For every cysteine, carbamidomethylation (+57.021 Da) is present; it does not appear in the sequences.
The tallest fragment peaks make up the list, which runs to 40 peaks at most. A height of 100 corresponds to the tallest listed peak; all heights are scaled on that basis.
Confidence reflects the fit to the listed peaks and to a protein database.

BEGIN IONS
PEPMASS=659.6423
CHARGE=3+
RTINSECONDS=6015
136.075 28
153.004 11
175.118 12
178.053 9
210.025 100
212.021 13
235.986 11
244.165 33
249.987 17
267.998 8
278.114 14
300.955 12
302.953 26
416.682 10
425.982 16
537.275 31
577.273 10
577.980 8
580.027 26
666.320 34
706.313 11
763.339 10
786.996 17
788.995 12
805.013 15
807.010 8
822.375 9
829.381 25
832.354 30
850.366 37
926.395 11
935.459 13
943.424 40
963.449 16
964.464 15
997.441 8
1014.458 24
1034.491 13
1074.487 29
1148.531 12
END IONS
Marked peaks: 136.075 immonium Y, 175.118 y1, 278.114 NY internal, 416.682 b8-18^2, 537.275 y4, 577.273 b5, 666.320 y5, 706.313 b6, 763.339 b7, 822.375 a8, 829.381 y6, 832.354 b8-18, 850.366 b8, 926.395 y7-17, 935.459 a9, 943.424 y7, 963.449 b9, 997.441 y8-17, 1014.458 y8, 1034.491 b10, 1148.531 b11
First choice: RDGFTEGSLANYEAQYR 0.99
Chemical formula: C85H125N25O30
Calculated monoisotopic mass: 1975.9024 Da
Precursor mass error: +1.3 ppm
Explained intensity: 51%
Bonds covered: 10 of 16
Measured neutral mass: 1975.905 Da

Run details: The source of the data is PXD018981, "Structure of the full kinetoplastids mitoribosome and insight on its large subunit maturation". Species in the dataset: Leishmania tarentolae and Trypanosoma cruzi cruzi. Protein cleavage by trypsin. Data acquired on Q Exactive.